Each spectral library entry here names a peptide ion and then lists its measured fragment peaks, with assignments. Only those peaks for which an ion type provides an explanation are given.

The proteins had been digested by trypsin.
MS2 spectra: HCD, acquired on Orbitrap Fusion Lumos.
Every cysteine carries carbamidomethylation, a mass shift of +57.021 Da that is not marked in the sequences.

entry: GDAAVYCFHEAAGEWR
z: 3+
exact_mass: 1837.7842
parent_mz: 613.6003
mz: [173.055,175.118,216.098,242.149,244.092,287.135,315.129,361.197,478.222,618.296,631.770,689.333,713.302,762.836,763.338,798.357,818.377,955.434,1102.504,1262.533]
intensity: [12,23,11,8,40,8,25,26,21,15,16,29,100,28,37,24,30,39,21,9]
ion: ["b2","y1","a3","internal AAV","b3","a4","b4","y2","y8^2+","y5","y10^2+","y6","y11^2+","y12^2+","y12^2+ isotope","y13^2+","y7","y8","y9","y10"]
Confidence in the match: 99%

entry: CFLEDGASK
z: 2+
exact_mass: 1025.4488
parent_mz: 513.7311
mz: [120.080,129.102,133.043,147.113,173.092,234.144,280.111,308.105,351.177,362.203,477.230,606.273,701.346,719.355,866.423]
intensity: [74,53,16,24,42,15,100,30,26,32,19,36,32,94,21]
ion: ["immonium F","y1-18","a1","y1","y4-17^2+","y2","a2","b2","y7-18^2+","y4","y5","y6","y7-18","y7","y8"]
Confidence in the match: 99%

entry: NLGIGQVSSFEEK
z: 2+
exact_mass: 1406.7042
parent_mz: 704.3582
mz: [129.102,147.112,186.087,200.139,211.107,228.134,268.129,276.155,285.155,639.297,726.330,825.396,953.455,993.458,1010.481,1123.560,1180.580]
intensity: [14,8,8,74,8,59,7,6,51,6,23,25,12,6,100,12,66]
ion: ["y1-18","y1","internal GQ","a2","b2-17","b2","b3-17","y2","b3","y5","y6","y7","y8","y9-17","y9","y10","y11"]
Confidence in the match: 99%